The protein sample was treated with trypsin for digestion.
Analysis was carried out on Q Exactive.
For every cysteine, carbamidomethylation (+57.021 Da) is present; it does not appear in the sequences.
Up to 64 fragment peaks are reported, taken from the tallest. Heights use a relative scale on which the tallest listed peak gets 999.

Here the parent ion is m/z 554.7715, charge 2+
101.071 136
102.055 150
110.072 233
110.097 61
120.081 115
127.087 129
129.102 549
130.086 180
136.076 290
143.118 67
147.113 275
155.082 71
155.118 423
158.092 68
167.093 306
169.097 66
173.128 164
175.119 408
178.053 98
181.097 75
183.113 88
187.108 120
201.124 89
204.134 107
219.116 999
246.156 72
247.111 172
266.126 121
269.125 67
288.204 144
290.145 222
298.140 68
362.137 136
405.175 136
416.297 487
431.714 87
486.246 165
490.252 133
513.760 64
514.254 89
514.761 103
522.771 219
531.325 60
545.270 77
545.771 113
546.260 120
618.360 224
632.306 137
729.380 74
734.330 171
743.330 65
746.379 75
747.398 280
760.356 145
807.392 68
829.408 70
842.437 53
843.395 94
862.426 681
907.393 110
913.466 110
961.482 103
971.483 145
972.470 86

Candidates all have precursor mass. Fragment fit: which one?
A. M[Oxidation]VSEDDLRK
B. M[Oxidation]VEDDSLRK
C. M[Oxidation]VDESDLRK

Choice C, M[Oxidation]VDESDLRK.

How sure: confident
Ions assigned:
* 102.055 = immonium E
* 129.102 = y1-18
* 130.086 = y1-17
* 147.113 = y1
* 183.113 = b2-64
* 219.116 = a2
* 247.111 = b2
* 298.140 = b3-64
* 362.137 = b3
* 416.297 = y3
* 431.714 = y7(2+)
* 522.771 = precursor-64(2+)
* 531.325 = y4
* 546.260 = precursor-17(2+)
* 618.360 = y5
* 729.380 = y6-18
* 747.398 = y6
* 862.426 = y7